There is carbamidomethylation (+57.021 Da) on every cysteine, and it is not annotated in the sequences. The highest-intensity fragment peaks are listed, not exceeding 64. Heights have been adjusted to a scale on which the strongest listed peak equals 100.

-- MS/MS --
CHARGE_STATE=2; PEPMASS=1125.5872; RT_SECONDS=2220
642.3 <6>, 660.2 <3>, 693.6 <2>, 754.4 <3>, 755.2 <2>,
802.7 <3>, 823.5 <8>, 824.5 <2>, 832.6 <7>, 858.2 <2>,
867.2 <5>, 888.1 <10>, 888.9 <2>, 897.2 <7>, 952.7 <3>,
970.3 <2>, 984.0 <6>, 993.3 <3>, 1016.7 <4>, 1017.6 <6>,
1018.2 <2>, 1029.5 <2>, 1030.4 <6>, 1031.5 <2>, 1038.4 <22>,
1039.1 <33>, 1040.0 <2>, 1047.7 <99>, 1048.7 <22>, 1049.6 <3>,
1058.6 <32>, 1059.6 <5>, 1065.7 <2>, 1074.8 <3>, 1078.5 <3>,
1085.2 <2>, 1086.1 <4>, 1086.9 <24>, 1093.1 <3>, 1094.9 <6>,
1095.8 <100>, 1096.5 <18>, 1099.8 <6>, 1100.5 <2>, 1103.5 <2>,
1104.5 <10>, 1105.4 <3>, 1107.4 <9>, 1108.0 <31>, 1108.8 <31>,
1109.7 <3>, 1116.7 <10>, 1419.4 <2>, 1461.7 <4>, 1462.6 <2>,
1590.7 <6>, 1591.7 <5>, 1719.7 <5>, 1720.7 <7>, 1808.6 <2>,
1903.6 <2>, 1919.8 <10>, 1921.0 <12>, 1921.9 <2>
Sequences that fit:
* SLQEEHVAVAQLREEAERR (prob. 0.99)
Elemental formula: C93H156N32O33
Mass error: +3.8 ppm
Matched intensity: 22%
Cleavages seen: 9 of 18
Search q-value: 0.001
Measured neutral mass: 2249.160 Da
Order not shown by the fragments: S1-E5, H6-V7, A8-V9, A10-Q11, L12-R13, A16-E17
Interpreted peaks: 642.3: y5-18; 660.2: y5; 823.5: b7; 824.5: b7 13C; 832.6: y14^2+; 888.1: y15-18^2+; 993.3: b9; 1038.4: b18^2+; 1058.6: y8; 1059.6: y8 13C; 1116.7: parent-18^2+; 1461.7: b13; 1462.6: b13 13C; 1590.7: b14; 1591.7: b14 13C; 1719.7: b15; 1919.8: b17

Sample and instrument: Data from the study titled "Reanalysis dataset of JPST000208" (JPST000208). Sample: Homo sapiens. The sample: material: cultured cells; health: colorectal cancer; mixed cell lines: SW480 (non-metastatic) and SW620 (metastatic). Enzymatic digestion was performed using trypsin. Instrument for these spectra: LTQ Orbitrap Velos. Fragment tolerance: 0.5 m/z.